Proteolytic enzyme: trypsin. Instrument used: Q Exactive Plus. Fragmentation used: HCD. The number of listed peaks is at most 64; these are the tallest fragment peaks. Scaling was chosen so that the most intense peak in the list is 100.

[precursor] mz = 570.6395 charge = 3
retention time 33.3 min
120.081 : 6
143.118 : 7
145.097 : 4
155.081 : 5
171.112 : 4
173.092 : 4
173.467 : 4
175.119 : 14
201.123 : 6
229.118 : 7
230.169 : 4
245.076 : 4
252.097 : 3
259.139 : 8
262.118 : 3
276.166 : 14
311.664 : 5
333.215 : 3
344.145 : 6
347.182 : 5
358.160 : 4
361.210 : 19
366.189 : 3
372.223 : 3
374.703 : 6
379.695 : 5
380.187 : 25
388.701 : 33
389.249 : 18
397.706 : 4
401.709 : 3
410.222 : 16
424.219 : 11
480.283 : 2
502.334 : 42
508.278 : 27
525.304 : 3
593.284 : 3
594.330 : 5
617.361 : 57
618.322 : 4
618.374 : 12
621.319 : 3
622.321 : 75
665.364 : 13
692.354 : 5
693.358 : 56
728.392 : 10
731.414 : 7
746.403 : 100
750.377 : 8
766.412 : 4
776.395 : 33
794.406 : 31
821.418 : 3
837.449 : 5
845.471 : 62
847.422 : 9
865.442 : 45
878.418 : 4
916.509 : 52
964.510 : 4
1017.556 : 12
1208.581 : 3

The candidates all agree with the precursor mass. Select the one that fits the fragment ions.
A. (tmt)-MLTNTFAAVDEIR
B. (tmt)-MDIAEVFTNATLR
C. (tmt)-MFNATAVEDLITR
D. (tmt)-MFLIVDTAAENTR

(tmt)-MFNATAVEDLITR, listed as C.

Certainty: almost certain, 99%
Explained peaks: [(120.08, "Imm-F"), (143.12, "internal-AV-CO"), (145.10, "internal-AT-CO"), (155.08, "internal-AT-H2O"), (171.11, "internal-AV"), (173.09, "internal-AT"), (175.12, "y1"), (201.12, "internal-VE-CO"), (229.12, "internal-VE"), (230.17, "cleaved tag"), (245.08, "internal-ED"), (259.14, "y2-NH3"), (262.12, "internal-FN"), (276.17, "y2"), (333.22, "a1"), (344.15, "internal-VED"), (358.16, "internal-EDL"), (361.21, "b1"), (372.22, "y3-NH3"), (389.25, "y3"), (480.28, "a2"), (502.33, "y4"), (508.28, "b2"), (594.33, "a3"), (617.36, "y5"), (622.32, "b3"), (665.36, "a4"), (693.36, "b4"), (728.39, "y6-H2O"), (746.40, "y6"), (766.41, "a5"), (776.40, "b5-H2O"), (794.41, "b5"), (837.45, "a6"), (845.47, "y7"), (865.44, "b6"), (916.51, "y8"), (964.51, "b7"), (1017.56, "y9"), (1208.58, "b9")]
Further peaks fit a co-eluting peptide: (tmt)-ESTALVDAVMTWR (3+), giving y4 593.28, y5 692.35, b5 731.41, y7 878.42